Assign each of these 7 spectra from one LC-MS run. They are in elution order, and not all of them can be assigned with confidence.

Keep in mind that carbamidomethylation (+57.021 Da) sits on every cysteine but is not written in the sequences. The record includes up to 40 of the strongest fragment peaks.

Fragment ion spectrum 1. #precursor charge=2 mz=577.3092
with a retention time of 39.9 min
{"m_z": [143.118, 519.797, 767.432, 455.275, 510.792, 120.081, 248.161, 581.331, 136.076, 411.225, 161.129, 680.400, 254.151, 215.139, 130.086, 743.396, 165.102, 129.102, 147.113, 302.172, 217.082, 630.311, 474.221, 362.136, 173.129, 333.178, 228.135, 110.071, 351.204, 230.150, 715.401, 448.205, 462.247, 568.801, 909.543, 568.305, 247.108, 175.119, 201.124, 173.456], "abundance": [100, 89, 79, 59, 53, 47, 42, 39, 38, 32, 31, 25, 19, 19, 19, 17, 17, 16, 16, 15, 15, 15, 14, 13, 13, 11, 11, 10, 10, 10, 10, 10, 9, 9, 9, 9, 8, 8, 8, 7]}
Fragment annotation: 147.113 y1+ +K; 581.331 y5+; 201.124 b2+ +IS; 129.102 y1-H2O+; 130.086 y1-NH3+; 173.129 a2+; 568.305 precursor-H2O++; 568.801 precursor-NH3++; 120.081 imm(F)
Proposed peptides: {"ISKEDFSSIK": "uncertain"}

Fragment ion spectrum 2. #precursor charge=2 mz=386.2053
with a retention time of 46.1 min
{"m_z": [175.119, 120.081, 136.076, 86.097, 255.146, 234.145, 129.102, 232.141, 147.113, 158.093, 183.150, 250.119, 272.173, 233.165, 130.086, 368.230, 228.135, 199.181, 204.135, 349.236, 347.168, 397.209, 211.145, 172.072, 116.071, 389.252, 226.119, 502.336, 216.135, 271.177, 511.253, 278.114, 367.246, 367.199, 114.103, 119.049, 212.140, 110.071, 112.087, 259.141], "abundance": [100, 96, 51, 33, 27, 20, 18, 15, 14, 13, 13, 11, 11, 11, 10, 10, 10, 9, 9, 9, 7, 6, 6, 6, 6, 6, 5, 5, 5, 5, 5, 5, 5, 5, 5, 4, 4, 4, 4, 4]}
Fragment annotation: nothing assigned
Proposed peptides: no peptide assigned

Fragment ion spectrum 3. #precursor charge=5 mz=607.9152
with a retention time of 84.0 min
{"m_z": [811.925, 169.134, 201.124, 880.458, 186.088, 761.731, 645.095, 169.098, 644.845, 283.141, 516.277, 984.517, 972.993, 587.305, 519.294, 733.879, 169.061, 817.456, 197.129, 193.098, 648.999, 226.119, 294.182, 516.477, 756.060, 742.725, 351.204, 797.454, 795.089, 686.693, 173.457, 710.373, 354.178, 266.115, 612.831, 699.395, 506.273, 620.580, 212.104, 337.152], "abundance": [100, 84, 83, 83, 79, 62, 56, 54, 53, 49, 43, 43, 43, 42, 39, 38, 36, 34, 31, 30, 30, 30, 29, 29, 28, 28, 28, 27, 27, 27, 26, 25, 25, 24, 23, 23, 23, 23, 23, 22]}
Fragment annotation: nothing assigned
Proposed peptides: no reliable match

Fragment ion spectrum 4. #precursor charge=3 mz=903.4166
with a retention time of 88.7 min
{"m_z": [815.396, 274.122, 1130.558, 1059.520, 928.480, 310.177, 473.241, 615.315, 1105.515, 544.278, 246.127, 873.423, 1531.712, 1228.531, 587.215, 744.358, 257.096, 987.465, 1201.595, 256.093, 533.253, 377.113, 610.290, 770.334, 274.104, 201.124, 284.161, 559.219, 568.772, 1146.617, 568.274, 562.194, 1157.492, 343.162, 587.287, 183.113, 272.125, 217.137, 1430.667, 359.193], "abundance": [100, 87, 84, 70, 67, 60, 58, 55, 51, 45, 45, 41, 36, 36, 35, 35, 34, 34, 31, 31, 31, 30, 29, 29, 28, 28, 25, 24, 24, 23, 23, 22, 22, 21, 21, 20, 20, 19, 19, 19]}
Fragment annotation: nothing assigned
Proposed peptides: unassigned
Some peaks fit a peptide that may have been co-isolated: LCTDNAAMIAEAAYYK, 2+, precursor 902.91. Ions: 274.122 b2+; 310.177 y2+; 473.241 y3+; 544.278 y4+; 615.315 y5+; 744.358 y6+; 815.396 y7+; 928.480 y8+; 1059.520 y9+; 1130.558 y10+; 1201.595 y11+; 1430.667 y13+; 1531.712 y14+

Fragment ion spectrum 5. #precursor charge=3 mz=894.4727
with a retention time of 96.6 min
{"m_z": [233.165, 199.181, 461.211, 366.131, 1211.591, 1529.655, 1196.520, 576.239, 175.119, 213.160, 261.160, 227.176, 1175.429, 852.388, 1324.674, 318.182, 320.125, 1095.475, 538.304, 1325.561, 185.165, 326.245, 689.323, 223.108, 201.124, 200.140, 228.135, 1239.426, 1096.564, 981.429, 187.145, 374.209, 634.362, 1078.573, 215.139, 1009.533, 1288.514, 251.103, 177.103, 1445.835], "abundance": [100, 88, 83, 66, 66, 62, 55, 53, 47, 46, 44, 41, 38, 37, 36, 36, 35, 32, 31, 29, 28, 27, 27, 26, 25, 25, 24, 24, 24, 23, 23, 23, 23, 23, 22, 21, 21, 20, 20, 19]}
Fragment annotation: nothing assigned
Proposed peptides: no confident match

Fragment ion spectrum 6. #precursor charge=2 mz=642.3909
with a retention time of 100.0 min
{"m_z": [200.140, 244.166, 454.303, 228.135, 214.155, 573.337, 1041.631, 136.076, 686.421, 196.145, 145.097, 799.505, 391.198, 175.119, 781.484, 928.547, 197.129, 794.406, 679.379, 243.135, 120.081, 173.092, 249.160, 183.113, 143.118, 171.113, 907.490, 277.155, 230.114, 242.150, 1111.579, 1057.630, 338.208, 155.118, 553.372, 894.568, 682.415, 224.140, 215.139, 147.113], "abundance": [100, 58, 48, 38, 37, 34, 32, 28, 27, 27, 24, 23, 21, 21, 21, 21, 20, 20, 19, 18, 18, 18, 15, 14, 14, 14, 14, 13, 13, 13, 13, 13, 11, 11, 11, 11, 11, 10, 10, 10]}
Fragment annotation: 175.119 y1+ +R; 573.337 y5+; 686.421 y6+ +L; 799.505 y7+ +I; 928.547 y8+ +E; 1041.631 y9+ +L; 242.150 b2+ +QI; 224.140 b2-H2O+; 338.208 b3-NH3+; 214.155 a2+
Proposed peptides: {"QILEILPTSLR picked at isotope +1": "probable"}
Theoretical neutral mass: 1281.7656 Da
Intensity explained: 26%
Probably co-isolated: NIYLVEVPLPK, 2+, precursor 642.88. Ions: 147.113 y1+; 228.135 b2+; 244.166 y2+; 391.198 b3+; 454.303 y4+; 553.372 y5+; 682.415 y6+; 781.484 y7+; 894.568 y8+; 1057.630 y9+

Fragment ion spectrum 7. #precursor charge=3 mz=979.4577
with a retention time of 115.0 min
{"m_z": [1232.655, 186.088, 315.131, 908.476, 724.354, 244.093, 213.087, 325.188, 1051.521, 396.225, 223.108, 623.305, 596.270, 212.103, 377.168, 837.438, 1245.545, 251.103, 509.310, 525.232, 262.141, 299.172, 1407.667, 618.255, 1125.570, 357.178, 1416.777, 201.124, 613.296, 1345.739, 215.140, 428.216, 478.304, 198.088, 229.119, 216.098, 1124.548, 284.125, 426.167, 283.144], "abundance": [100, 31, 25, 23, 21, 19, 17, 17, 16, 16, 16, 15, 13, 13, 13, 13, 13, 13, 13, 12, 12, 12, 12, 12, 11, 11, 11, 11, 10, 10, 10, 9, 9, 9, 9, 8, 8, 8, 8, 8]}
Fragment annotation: nothing assigned
Proposed peptides: no reliable match

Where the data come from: This one is from Fusobacterium nucleatum subsp. nucleatum ATCC 23726. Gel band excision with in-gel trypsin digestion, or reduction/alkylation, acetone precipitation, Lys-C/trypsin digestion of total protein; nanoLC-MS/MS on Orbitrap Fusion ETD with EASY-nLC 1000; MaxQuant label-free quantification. Protein cleavage by trypsin. Instrument used: Orbitrap Fusion. Fragmentation used: HCD.